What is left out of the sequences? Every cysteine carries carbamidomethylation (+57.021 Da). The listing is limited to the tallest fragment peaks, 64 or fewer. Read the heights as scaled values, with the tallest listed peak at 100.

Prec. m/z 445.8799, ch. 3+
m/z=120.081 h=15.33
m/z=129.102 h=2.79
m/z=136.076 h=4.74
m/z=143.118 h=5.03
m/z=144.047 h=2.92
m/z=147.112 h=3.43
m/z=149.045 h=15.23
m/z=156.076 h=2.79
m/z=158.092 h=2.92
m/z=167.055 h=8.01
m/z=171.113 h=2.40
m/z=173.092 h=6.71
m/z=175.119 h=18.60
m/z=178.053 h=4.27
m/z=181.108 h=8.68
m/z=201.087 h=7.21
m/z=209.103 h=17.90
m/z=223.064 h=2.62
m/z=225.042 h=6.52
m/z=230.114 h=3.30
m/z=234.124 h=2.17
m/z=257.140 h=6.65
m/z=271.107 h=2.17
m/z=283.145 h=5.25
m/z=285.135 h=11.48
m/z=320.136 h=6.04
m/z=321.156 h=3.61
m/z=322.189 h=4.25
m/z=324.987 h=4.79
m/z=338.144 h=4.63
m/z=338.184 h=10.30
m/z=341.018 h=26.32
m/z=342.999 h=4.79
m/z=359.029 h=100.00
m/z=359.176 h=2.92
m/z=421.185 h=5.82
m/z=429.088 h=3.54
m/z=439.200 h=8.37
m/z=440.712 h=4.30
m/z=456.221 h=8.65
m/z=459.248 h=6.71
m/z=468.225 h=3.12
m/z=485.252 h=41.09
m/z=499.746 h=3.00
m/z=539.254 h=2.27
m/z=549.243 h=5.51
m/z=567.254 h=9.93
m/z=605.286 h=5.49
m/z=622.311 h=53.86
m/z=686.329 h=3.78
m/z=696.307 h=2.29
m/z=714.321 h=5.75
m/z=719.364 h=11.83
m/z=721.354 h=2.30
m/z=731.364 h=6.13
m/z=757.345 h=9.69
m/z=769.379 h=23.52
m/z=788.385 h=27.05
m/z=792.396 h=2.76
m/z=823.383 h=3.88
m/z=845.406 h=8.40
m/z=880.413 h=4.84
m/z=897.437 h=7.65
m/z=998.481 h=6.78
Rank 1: HAETQFHFYR (near certain, 99%)
Modifications: none | Elemental formula: C62H82N18O16 | Theoretical neutral mass: 1334.6156 Da | Matched intensity: 52% | Bond coverage: 8 of 9 | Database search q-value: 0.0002 | From protein: URB2 ribosome biogenesis 2 homolog (S. cerevisiae) (Urb2, E9Q7L1) | Residues: 382-391 | Taxon: Mus musculus | Observed mass: 1334.618 Da
Assigned peaks: 175.12 [y1] | 338.18 [y2] | 485.25 [y3] | 622.31 [y4] | 769.38 [y5] | 897.44 [y6] | 998.48 [y7] | 499.75 [y7++] | 209.10 [b2] | 338.14 [b3] | 439.20 [b4] | 567.25 [b5] | 714.32 [b6] | 158.09 [y1-NH3] | 321.16 [y2-NH3] | 468.23 [y3-NH3] | 605.29 [y4-NH3] | 880.41 [y6-NH3] | 440.71 [y6-NH3++] | 320.14 [b3-H2O] | 421.19 [b4-H2O] | 549.24 [b5-H2O] | 696.31 [b6-H2O] | 181.11 [a2] | 539.25 [a5] | 686.33 [a6] | 173.09 [AE-CO internal] | 201.09 [AE internal] | 230.11 [TQ internal] | 257.14 [FH-CO internal] | 285.14 [FH internal] | 120.08 [imm. F] | 136.08 [imm. Y]

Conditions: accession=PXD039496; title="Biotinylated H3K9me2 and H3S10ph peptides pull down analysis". Material from Mus musculus was analysed. Sample details: strain: EGFP-SSC cell line; material: spermatogonial stem cell lysate; treatment: H3K9me2 peptide bait; time: 48 h differentiation co-culture; extract: biotin-streptavidin peptide pull-down, on-bead digest. Digest: trypsin. Which instrument? Orbitrap Fusion Lumos. The software merged each recognised isotope cluster into one peak at charge 1.